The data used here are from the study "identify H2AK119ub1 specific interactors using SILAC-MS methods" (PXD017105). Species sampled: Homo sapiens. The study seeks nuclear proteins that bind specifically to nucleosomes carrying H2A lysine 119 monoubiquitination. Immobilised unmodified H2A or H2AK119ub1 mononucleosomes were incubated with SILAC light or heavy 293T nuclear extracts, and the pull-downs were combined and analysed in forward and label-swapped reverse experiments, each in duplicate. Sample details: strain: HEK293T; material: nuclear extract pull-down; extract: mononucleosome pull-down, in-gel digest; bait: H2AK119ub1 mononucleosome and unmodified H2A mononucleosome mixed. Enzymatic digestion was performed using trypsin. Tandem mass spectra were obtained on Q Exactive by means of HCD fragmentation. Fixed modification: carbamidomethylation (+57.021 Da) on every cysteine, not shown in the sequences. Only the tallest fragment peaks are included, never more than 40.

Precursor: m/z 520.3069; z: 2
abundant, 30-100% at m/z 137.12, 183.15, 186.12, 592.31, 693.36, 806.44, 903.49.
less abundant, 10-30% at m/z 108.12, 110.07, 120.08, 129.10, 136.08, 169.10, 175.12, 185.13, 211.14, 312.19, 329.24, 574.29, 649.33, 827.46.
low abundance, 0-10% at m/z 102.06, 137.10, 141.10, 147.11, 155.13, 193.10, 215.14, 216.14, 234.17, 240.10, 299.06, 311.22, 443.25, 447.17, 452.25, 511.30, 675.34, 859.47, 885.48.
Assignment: K[Label:13C(6)15N(2)]PLTPYFR[Label:13C(6)15N(4)]
Estimated confidence: 0.99
Not ruled out: nothing close
Modifications: a heavy SILAC label on K1 and a heavy SILAC label on R8 | Calculated monoisotopic mass: 1038.5981 Da | Precursor error: +1.1 ppm | Bonds covered: 5 of 7 | Protein: Nucleolar transcription factor 1 (UBTF, P17480) | Protein positions: 114-121 | Taxon: Homo sapiens | Observed mass: 1038.599 Da
Interpreted peaks: 185.13 [y1], 592.31 [y4], 693.36 [y5], 806.44 [y6], 903.49 [y7], 452.25 [y7(2+)], 234.17 [b2], 675.34 [y5-18], 885.48 [y7-18], 443.25 [y7-18(2+)], 329.24 [b3-18], 216.14 [b4-17(2+)], 511.30 [precursor-18(2+)], 183.15 [internal PL-28], 211.14 [internal PL], 215.14 [internal LT], 312.19 [internal PLT], 120.08 [F immonium], 136.08 [Y immonium]